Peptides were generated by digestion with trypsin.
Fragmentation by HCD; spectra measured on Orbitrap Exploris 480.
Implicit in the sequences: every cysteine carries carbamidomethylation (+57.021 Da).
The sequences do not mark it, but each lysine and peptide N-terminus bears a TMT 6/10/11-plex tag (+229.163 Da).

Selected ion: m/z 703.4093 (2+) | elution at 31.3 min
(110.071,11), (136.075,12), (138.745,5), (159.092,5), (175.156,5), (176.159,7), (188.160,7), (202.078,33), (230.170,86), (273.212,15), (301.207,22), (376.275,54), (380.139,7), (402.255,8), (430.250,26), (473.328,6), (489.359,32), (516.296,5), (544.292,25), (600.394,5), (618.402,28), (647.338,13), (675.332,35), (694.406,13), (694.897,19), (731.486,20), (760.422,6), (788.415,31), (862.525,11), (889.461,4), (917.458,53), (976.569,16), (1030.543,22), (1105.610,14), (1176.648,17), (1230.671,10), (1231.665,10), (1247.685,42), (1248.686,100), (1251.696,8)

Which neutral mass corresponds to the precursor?
1404.804 Da. Working: subtract the proton mass 1.00728 from the m/z, then multiply by 2.

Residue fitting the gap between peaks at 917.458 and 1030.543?
The observed gap, 113.085, agrees with the residue mass of leucine or isoleucine (L/I), 113.084.

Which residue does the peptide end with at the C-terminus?
K = lysine.

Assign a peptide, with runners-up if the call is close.
AENMIEIK (0.99)

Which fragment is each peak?
230.170 → intact tag
273.212 → a1+
301.207 → b1+
376.275 → y1+
402.255 → a2+
430.250 → b2+
489.359 → y2+
516.296 → a3+
544.292 → b3+
600.394 → y3-H2O+
618.402 → y3+
647.338 → a4+
675.332 → b4+
694.406 → p-H2O++
694.897 → p-NH3++
731.486 → y4+
760.422 → a5+
788.415 → b5+
862.525 → y5+
889.461 → a6+
917.458 → b6+
976.569 → y6+
1030.543 → b7+
1105.610 → y7+

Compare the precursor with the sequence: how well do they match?
We calculate m/z 703.4099, so the error is -0.8 ppm.

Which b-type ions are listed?
b1, b2, b3, b4, b5, b6 and b7.

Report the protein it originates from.
ABC transporter ATP-binding protein (EG352_13325, A0AAD1DW95, Chryseobacterium indologenes), residues 2 to 9 (shared; other genes: 1).